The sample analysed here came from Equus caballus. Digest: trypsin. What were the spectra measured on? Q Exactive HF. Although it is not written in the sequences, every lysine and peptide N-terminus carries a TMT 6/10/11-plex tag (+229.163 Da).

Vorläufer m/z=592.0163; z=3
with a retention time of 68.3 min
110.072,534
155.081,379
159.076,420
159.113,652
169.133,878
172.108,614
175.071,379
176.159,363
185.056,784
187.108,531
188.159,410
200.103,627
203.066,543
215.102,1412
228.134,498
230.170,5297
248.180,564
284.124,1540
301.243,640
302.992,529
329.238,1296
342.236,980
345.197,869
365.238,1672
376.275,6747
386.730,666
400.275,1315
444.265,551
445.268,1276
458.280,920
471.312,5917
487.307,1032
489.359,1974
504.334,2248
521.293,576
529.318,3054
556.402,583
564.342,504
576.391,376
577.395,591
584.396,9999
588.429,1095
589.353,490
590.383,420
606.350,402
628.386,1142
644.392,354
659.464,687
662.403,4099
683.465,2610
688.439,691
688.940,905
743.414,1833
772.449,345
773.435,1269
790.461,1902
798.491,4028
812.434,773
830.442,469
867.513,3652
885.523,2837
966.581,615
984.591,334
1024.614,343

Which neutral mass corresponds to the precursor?
Multiplying (m/z − 1.00728) by 3 gives a neutral mass of 1773.027 Da.

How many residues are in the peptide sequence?
Residues: 13.

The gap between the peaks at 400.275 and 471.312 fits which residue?
Difference 71.037, in line with alanine (A) (residue mass 71.037).

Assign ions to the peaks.
159.076: internal AS
159.113: internal SV-CO
172.108: internal QA-CO
175.071: internal DS-CO
185.056: internal DS-H2O
187.108: internal SV
200.103: internal QA
203.066: internal DS
215.102: internal VD
228.134: internal VQ
230.170: intact tag
301.243: a1
329.238: b1
376.275: y1
386.730: y5-H2O++
400.275: b2
445.268: y6++
471.312: b3
487.307: y2-NH3
504.334: y2
556.402: a4
584.396: b4
644.392: y4-H2O
662.403: y4
683.465: b5
772.449: y5-H2O
773.435: y5-NH3
790.461: y5
798.491: b6
867.513: b7-H2O
885.523: b7
966.581: b8-H2O
984.591: b8

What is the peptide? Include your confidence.
  VAAIVDSVQASQK [99%]

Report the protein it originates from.
Muscle-restricted coiled-coil protein (CAVIN4, F7A8K8), residues 40 to 52.